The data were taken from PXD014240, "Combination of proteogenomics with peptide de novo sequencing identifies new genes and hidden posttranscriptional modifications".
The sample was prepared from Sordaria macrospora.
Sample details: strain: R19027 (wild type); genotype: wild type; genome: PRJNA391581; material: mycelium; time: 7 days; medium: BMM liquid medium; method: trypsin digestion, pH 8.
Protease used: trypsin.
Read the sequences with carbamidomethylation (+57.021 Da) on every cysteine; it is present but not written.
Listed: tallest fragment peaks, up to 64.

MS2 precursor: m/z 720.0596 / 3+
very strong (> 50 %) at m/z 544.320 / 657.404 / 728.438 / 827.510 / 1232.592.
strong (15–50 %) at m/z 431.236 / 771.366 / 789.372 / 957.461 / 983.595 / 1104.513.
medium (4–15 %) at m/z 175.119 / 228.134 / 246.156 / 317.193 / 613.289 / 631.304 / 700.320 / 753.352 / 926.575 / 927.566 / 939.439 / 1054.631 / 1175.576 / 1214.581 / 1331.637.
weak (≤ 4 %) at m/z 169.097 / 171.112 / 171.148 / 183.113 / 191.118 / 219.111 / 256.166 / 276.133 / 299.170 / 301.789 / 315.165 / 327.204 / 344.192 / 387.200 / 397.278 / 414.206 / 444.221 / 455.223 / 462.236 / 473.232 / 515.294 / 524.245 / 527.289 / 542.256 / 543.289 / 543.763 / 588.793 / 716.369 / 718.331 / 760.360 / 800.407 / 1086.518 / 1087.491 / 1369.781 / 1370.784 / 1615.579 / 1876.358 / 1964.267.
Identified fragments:
728.438,y7
827.510,y8
657.404,y6
1232.592,b15
544.320,y5
983.595,y10
957.461,b12
431.236,y4
789.372,b10
771.366,b10-H2O
1175.576,b14
1054.631,y11
175.119,y1
1214.581,b15-H2O
926.575,y9
939.439,b12-H2O
613.289,b8-H2O
228.134,b3
631.304,b8
700.320,b9-H2O
317.193,y3
246.156,y2
444.221,internal-PAFAG
414.206,y4-NH3
1370.784,y14 iso1
455.223,b6-H2O
171.112,internal-VA
1369.781,y14
169.097,internal-AP
299.170,internal-LNA
473.232,b6
276.133,internal-FAG
1086.518,b13-H2O
543.289,internal-PAFAGV
256.166,internal-GVV
718.331,b9
387.200,internal-APAF
527.289,y5-NH3
191.118,internal-AF-CO
219.111,internal-AF
397.278,internal-VALL
542.256,b7-H2O
327.204,internal-AGVV
315.165,b4
Putative peptide: AGVSGTSASAPAFAGVVALLNAAR
Assignment confidence: 0.99
Chemical formula: C94H156N28O30
Monoisotopic mass: 2157.1542 Da
Explained intensity: 89%
Backbone bonds with an ion: 18 of 23
Source protein: tripeptidyl-peptidase II (SMACR_08129, A0A8S8ZGP7)
Protein positions: 486-509
Neutral mass: 2157.157 Da
Cleavage: one end was not made by the enzyme